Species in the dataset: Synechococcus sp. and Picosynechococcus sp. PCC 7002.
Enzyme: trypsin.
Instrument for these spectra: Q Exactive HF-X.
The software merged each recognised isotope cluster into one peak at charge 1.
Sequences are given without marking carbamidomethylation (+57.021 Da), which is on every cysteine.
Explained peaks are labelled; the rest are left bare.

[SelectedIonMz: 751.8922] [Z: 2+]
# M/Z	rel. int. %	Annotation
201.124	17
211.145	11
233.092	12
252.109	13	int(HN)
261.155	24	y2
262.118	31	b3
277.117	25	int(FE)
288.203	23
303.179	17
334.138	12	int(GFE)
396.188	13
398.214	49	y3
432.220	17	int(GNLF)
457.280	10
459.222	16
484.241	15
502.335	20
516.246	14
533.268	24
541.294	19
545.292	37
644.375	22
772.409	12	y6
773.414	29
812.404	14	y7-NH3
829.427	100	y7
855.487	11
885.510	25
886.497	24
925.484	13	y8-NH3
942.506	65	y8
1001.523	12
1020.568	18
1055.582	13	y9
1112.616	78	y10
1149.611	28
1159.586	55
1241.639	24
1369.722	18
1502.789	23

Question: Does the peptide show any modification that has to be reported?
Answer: No, nothing to report.

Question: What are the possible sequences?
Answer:
1. GGFEGLLGNLFHNK (high)

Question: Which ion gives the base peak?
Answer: The m/z 829.427 peak is y7, meaning the last 7 residues (GNLFHNK), charge 1+.

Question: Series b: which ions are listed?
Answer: b3.

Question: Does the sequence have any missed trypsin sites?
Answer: The peptide contains none.